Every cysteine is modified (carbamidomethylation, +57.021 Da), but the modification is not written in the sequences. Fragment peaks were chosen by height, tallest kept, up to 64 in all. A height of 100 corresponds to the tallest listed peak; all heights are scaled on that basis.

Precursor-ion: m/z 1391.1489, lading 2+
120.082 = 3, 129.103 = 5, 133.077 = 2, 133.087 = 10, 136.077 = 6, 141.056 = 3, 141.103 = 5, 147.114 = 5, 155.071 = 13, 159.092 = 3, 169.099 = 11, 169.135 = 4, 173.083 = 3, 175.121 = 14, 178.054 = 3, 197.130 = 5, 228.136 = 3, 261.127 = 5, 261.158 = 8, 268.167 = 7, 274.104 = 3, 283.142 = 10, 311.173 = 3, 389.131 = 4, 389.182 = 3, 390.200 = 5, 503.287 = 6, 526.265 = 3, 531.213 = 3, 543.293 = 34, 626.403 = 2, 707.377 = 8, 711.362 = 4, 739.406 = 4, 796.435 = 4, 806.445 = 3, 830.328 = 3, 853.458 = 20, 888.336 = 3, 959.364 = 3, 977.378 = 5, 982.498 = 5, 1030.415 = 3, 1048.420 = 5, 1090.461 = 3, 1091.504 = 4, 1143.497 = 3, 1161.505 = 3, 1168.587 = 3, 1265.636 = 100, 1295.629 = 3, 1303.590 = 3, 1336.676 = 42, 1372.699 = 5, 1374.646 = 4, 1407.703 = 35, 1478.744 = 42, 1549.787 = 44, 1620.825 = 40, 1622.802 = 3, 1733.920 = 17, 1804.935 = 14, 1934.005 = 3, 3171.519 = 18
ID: AASGEDSTEEALAAAAAPWEGGPVPGVDR - firm, 99%
Precursor mass error: -2.0 ppm
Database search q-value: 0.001
Protein: WASH complex subunit 2A (WASHC2A, Q641Q2)
Species: Homo sapiens
Residues whose order the peaks leave open: A1-D6, S7-E9, P23-V24, P25-D28
Assignments:
- 141.10: int(AP-CO)
- 159.09: imm W
- 169.10: int(AP)
- 169.14: int(PV-CO)
- 175.12: y1+
- 197.13: int(PV)
- 274.10: int(SGE)
- 311.17: int(AAAP)
- 389.13: int(SGED)
- 526.27: y5-NH3+
- 531.21: b6+
- 543.29: y5+
- 739.41: y7+
- 796.44: y8+
- 830.33: b9-H2O+
- 853.46: y9+
- 959.36: b10-H2O+
- 977.38: b10+
- 982.50: y10+
- 1030.42: b11-H2O+
- 1048.42: b11+
- 1143.50: b12-H2O+
- 1161.51: b12+
- 1168.59: y11+
- 1265.64: y12+
- 1303.59: b14+
- 1336.68: y13+
- 1407.70: y14+
- 1478.74: y15+
- 1549.79: y16+
- 1620.83: y17+
- 1733.92: y18+
- 1804.94: y19+
- 1934.01: y20+

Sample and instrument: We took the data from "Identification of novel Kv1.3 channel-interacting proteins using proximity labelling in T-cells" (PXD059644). Sample origin: Homo sapiens. The sample: strain: Jurkat clone E6-1; material: cells; medium: RPMI-1640 with 10% FBS. Digested with trypsin. Instrument for these spectra: Q Exactive. Fragment peaks have been charge-reduced to 1+ wherever their charge could be determined.